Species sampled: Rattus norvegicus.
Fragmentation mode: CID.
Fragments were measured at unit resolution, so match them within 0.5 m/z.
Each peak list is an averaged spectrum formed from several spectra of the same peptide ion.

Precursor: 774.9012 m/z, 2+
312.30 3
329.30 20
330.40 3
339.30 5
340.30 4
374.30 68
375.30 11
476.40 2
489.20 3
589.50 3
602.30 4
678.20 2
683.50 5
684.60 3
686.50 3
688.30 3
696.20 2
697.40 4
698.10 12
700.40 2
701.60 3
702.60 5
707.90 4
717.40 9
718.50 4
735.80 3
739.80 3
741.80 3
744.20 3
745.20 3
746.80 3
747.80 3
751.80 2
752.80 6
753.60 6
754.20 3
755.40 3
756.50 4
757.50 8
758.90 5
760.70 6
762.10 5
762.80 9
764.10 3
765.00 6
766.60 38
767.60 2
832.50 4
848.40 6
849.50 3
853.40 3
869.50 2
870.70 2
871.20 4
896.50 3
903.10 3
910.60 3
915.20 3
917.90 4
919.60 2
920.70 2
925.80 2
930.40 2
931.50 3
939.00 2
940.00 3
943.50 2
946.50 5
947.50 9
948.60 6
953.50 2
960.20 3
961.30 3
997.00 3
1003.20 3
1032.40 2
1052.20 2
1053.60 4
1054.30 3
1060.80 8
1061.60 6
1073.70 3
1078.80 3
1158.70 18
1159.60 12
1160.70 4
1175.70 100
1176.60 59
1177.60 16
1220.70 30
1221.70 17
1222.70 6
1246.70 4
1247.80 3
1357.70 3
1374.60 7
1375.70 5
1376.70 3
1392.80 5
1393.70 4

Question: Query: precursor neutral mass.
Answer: The neutral mass is 1547.788 Da, from (m/z − 1.00728) × 2.

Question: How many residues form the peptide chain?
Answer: Peptide length = 13 residues.

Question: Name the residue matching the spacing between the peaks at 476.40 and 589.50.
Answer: A difference of 113.10 is observed; it matches leucine or isoleucine (L/I), residue mass 113.08.

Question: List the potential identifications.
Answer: RGDFLQMVLDAQR
Confidence: 99%

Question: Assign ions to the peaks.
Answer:
- 374.30: y3
- 489.20: y4
- 602.30: y5
- 832.50: y7
- 1073.70: y9
- 1220.70: y10
- 1392.80: y12
- 329.30: b3
- 476.40: b4
- 589.50: b5
- 717.40: b6
- 848.40: b7
- 947.50: b8
- 1175.70: b10
- 1246.70: b11
- 683.50: y6-H2O
- 943.50: y8-NH3
- 312.30: b3-NH3
- 700.40: b6-NH3
- 930.40: b8-NH3
- 1158.70: b10-NH3
- 1357.70: b12-NH3
- 375.30: y3 isotope
- 718.50: b6 isotope
- 849.50: b7 isotope
- 948.60: b8 isotope
- 1159.60: b10-NH3 isotope
- 1176.60: b10 isotope
- 1221.70: y10 isotope
- 1247.80: b11 isotope
- 1393.70: y12 isotope